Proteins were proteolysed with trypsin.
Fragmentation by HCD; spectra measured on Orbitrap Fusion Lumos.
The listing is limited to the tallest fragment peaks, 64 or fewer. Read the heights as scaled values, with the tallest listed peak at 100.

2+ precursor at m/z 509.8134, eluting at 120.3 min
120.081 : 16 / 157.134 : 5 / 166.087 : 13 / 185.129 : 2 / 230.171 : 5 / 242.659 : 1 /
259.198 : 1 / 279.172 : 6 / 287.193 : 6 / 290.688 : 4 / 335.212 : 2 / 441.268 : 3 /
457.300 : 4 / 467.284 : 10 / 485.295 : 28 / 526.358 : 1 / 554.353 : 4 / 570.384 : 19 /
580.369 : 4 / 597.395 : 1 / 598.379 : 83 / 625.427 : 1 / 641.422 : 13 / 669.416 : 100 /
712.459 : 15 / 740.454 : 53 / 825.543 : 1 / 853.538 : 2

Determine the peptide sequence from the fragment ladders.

The precursor has m/z 509.8134 and charge 2+, which gives a neutral mass of 1017.612 Da.

b ladder (N-terminus first), start = proton (1.007):
b1 287.193: +286.186 = G with the terminal +229.16
b3 485.295: +198.102 = a gap that may be P + T (this step gives no order)
b4 598.379: +113.084 = L/I
b5 669.416: +71.037 = A
b6 740.454: +71.038 = A
b7 853.538: +113.084 = L/I
MH+ less water exceeds the last b ion by 147.07, corresponding to F

Result: [TMT6plex]-G[gap 198.102]LAALF, incomplete where a mass is shown. L is written for L/I.

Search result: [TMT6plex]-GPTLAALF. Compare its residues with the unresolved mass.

PT accounts for the 198.102 gap (calc. 198.100).
The whole peptide comes to 1017.606 Da, against 1017.612 measured.

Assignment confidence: confident, 99%
Assigned peaks:
- imm(F), 120.081
- LA-CO internal, 157.134
- y1, 166.087
- LA internal, 185.129
- intact tag, 230.171
- a1, 259.198
- y2, 279.172
- b1, 287.193
- a3, 457.300
- b3-H2O, 467.284
- b3, 485.295
- a4, 570.384
- b4-H2O, 580.369
- b4, 598.379
- a5, 641.422
- b5, 669.416
- a6, 712.459
- b6, 740.454
- a7, 825.543
- b7, 853.538